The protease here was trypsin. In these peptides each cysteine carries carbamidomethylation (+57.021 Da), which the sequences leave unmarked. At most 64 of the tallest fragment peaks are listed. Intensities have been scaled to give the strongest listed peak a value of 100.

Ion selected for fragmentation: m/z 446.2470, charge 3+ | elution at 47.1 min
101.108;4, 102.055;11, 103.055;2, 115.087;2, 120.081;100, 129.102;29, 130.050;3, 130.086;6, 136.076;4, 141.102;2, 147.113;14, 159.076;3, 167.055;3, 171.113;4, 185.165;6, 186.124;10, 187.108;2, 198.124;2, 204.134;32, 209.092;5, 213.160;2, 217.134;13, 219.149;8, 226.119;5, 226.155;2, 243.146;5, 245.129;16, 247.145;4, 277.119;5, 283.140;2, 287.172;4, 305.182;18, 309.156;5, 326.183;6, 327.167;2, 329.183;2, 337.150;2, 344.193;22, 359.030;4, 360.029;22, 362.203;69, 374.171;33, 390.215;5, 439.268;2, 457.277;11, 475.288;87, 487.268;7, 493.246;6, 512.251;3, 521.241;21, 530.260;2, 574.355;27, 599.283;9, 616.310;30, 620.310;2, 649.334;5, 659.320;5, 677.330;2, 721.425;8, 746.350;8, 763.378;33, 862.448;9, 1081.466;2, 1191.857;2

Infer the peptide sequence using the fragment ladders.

The precursor ion (m/z 446.2470, charge 3+) has a neutral mass of 1335.719 Da.

y series, reading in from the C-terminus, initial value water plus a proton (19.018):
y1 147.113: +128.095 = K
y2 204.134: +57.021 = G
y3 305.182: +101.048 = T
y4 362.203: +57.021 = G
y5 475.288: +113.085 = L/I
y6 574.355: +99.067 = V
y7 721.425: +147.070 = F
From the last y ion to the intact peptide (MH+): 615.30 = a gap (residues unknown)

Series: b; read from: N-terminus; start: a proton (1.007):
b2 243.146: +242.139 = a gap that fits E + L/I, or K + N (order open)
b4 487.268: +244.122 = a gap that fits F + P, or L/I + M (order open)
b5 616.310: +129.042 = E
b6 763.378: +147.068 = F
b7 862.448: +99.070 = V

That gives <gap 242.139><gap 244.122>EFVLGTGK; these steps do not settle the rest. Each L may be isoleucine.

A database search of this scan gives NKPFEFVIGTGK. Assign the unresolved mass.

Gap 242.139 -> NK (242.138)
Gap 244.122 -> PF (244.121)
Peptide mass: 1335.719 Da (calculated).

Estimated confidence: near certain, 99%
Peak identities: 101.108 = Imm-K | 102.055 = Imm-E | 120.081 = Imm-F | 129.102 = y1-H2O | 130.086 = y1-NH3 | 147.113 = y1 | 159.076 = int GT | 171.113 = int IG | 185.165 = int VI-CO | 186.124 = y2-H2O | 187.108 = y2-NH3 | 204.134 = y2 | 213.160 = int VI | 217.134 = int PF-CO | 219.149 = int FV-CO | 226.119 = b2-NH3 | 226.155 = int KP | 243.146 = b2 | 245.129 = int PF | 247.145 = int FV | 277.119 = int FE | 287.172 = y3-H2O | 305.182 = y3 | 329.183 = int IGTG | 344.193 = y4-H2O | 362.203 = y4 | 374.171 = int PFE | 457.277 = y5-H2O | 475.288 = y5 | 487.268 = b4 | 521.241 = int PFEF | 574.355 = y6 | 599.283 = b5-NH3 | 616.310 = b5 | 620.310 = int PFEFV | 721.425 = y7 | 746.350 = b6-NH3 | 763.378 = b6 | 862.448 = b7